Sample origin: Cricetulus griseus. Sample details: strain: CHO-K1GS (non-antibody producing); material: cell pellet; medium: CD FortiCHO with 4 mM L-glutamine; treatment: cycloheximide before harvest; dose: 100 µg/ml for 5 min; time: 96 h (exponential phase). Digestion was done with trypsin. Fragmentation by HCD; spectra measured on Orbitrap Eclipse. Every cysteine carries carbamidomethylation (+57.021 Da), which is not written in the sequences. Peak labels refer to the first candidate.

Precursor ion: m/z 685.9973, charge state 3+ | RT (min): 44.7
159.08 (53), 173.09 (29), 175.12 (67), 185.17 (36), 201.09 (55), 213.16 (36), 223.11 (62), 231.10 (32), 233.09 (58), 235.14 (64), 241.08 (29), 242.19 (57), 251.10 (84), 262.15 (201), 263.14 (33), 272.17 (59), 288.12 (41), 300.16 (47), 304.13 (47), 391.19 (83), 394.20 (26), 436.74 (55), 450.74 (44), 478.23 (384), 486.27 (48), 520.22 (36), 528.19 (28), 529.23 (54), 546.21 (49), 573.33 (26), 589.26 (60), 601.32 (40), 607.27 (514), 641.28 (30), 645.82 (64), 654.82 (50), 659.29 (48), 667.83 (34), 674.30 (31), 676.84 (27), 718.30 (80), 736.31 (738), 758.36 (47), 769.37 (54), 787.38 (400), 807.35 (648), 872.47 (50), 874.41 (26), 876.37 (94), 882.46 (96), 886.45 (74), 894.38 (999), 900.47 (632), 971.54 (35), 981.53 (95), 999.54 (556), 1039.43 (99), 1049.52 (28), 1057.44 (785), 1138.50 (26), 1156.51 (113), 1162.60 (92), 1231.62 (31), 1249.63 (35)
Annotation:
y1	175.12
y2	262.15
y3	391.19
y4	478.23
y5	607.27
y6	736.31
y7	807.35
y8	894.38
y9	1057.44
y9²⁺	529.23
y10	1156.51
b2	242.19
b5	601.32
b7	787.38
b7²⁺	394.20
b8	900.47
b8²⁺	450.74
b9	999.54
b10	1162.60
b11	1249.63
y5-H2O	589.26
y6-H2O	718.30
y8-H2O	876.37
y9-H2O	1039.43
y9-H2O²⁺	520.22
y10-H2O	1138.50
b7-H2O	769.37
b8-H2O	882.46
b9-H2O	981.53
b11-H2O	1231.62
a5	573.33
a8	872.47
a9	971.54
int. SA	159.08
int. AE-CO	173.09
int. IV-CO	185.17
int. AE	201.09
int. IV	213.16
int. YS-CO	223.11
int. TE	231.10
int. YS-H2O	233.09
int. VY-CO	235.14
int. YS	251.10
int. VY	263.14
int. SAE	288.12
int. GEI	300.16
Putative peptide: LKTEEGEIVYSAEESESR - 0.99
PTMs: none
Precursor error: +2.8 ppm
Backbone bonds with an ion: 13 of 17
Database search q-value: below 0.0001
Neutral mass: 2054.970 Da